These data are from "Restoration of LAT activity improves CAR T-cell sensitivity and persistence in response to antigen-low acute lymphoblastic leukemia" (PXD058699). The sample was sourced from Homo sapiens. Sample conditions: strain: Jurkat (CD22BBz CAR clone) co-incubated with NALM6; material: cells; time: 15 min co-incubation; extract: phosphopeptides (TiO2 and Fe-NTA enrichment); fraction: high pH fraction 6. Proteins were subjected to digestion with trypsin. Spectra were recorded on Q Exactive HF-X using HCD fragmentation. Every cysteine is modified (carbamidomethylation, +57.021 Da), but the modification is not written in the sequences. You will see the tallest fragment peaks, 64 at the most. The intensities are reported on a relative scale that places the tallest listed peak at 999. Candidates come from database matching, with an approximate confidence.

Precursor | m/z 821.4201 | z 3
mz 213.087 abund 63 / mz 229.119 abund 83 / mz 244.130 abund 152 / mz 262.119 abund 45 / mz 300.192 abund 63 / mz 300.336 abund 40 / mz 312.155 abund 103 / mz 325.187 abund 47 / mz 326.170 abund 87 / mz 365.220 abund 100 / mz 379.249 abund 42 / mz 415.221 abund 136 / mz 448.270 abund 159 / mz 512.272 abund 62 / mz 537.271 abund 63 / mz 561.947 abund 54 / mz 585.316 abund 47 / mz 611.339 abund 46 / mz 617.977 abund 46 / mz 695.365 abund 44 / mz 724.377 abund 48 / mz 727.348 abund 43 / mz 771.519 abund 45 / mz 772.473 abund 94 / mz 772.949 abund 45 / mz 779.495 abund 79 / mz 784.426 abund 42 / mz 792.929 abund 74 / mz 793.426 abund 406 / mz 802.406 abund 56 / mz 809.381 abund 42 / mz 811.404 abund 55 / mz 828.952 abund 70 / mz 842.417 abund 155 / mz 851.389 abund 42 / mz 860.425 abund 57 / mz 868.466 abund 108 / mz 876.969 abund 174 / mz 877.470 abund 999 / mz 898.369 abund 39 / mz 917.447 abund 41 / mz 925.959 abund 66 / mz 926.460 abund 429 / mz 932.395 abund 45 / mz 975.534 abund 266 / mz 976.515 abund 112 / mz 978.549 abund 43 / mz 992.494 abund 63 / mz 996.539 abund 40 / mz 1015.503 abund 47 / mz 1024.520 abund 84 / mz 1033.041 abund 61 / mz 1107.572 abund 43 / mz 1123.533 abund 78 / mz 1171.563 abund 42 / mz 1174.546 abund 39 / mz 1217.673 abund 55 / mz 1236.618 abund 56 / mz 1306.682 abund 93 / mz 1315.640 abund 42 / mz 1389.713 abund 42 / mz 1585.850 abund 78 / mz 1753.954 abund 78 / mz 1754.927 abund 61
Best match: SVIDPVPAPVGDSHVDGAAK(+4.03)S(+79.97)LDK(+4.03)
ID confidence: very strong
Molecular formula: C103H161[2H]8N28O39P
Calculated mass: 2461.2341 Da
Mass error: +1.8 ppm
Cleavages seen: 10 of 23
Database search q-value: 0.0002
Protein: Serine/threonine-protein kinase PAK 2 (PAK2, Q13177)
Taxon: Homo sapiens
Residues the ladder does not order: S1-I3, P7-A8, P9-V10, G11-D12, S13-V15, G17-S21, L22-K24
Annotation: y3 at 379.249; y8 at 877.470; y9 at 992.494; y12 at 1315.640; y16^2 at 842.417; y18^2 at 926.460; y20^2 at 1024.520; b3 at 300.192; b4 at 415.221; b5 at 512.272; b6 at 611.339; b10 at 975.534; y4-H3PO4 at 448.270; y8-H3PO4 at 779.495; y8-NH3 at 860.425; y10-H2O^2 at 537.271; y12-H3PO4 at 1217.673; y14-H3PO4 at 1389.713; y14-H3PO4^2 at 695.365; y16-H3PO4 at 1585.850; y16-H3PO4^2 at 793.426; y17-H3PO4^2 at 828.952; y18-H3PO4 at 1753.954; y18-H2O^2 at 917.447; y20-H2O^2 at 1015.503; y21-H3PO4^2 at 1033.041; b23-H3PO4^2 at 1107.572; internal DP at 213.087; internal ID at 229.119; internal DPV at 312.155; internal APVG at 325.187; internal IDP at 326.170; internal PVPA at 365.220